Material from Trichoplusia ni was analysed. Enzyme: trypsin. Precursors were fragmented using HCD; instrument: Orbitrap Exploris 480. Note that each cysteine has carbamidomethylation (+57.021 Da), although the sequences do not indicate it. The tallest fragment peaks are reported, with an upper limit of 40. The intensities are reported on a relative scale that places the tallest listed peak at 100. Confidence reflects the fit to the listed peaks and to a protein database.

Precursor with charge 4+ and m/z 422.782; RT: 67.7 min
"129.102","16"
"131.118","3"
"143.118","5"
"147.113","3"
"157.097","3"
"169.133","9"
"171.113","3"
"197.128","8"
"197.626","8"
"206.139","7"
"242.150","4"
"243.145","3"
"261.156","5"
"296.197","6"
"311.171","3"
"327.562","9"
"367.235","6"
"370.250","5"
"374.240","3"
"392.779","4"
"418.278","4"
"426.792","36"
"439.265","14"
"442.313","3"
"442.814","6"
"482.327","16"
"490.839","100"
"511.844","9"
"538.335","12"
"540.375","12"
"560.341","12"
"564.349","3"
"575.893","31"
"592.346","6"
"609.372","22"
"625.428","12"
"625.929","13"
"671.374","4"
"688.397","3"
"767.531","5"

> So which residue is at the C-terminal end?
Lysine, K.

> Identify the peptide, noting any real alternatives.
* KNPVVAVPVVLRRLK - almost certain, 99%

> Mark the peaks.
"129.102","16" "y1-H2O"
"131.118","3" "?"
"143.118","5" "internal VA-CO"
"147.113","3" "y1"
"157.097","3" "?"
"169.133","9" "internal PV-CO"
"171.113","3" "internal VA"
"197.128","8" "internal PV"
"197.626","8" "?"
"206.139","7" "?"
"242.150","4" "?"
"243.145","3" "b2"
"261.156","5" "b5-NH3²⁺"
"296.197","6" "internal PVV"
"311.171","3" "internal NPV"
"327.562","9" "y8³⁺"
"367.235","6" "internal PVVA"
"370.250","5" "?"
"374.240","3" "?"
"392.779","4" "y6²⁺"
"418.278","4" "precursor-H2O⁴⁺"
"426.792","36" "?"
"439.265","14" "b4"
"442.313","3" "y7²⁺"
"442.814","6" "?"
"482.327","16" "y8-NH3²⁺"
"490.839","100" "y8²⁺"
"511.844","9" "?"
"538.335","12" "b5"
"540.375","12" "y9²⁺"
"560.341","12" "?"
"564.349","3" "?"
"575.893","31" "y10²⁺"
"592.346","6" "b6-NH3"
"609.372","22" "b6"
"625.428","12" "y11²⁺"
"625.929","13" "y11²⁺ 13C"
"671.374","4" "?"
"688.397","3" "?"
"767.531","5" "y6-NH3"

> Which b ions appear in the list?
b2, b4, b5 and b6.

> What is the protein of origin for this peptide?
Paired amphipathic helix protein Sin3b (LOC113504319, A0A7E5WQC9), residues 813 to 827 (shared; other genes: 1).